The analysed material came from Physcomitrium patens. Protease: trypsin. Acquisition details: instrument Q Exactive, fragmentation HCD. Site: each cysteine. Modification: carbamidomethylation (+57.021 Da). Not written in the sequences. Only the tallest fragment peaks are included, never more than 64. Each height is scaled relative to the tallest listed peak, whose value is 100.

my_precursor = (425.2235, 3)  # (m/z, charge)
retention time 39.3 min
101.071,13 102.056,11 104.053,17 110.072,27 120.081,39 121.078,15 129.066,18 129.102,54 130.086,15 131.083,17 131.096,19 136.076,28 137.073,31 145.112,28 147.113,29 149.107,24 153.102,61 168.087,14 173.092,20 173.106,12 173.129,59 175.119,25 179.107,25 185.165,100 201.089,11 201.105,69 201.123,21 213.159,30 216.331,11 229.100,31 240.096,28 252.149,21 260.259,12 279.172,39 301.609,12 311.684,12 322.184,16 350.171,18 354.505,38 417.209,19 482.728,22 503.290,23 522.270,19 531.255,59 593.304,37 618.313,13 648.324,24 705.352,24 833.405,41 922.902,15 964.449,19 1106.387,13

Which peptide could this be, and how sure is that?
VIPMGASDGGNKK
Match confidence: 99%

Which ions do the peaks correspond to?
- 185.165: a2
- 531.255: y11²⁺
- 129.102: y1-H2O
- 833.405: y9
- 354.505: y11³⁺
- 213.159: b2
- 147.113: y1
- 705.352: y7
- 503.290: y5
- 482.728: y10²⁺
- 252.149: y5²⁺
- 964.449: y10
- 417.209: y9²⁺
- 104.053: Imm-M
- 130.086: y1-NH3
- 618.313: y6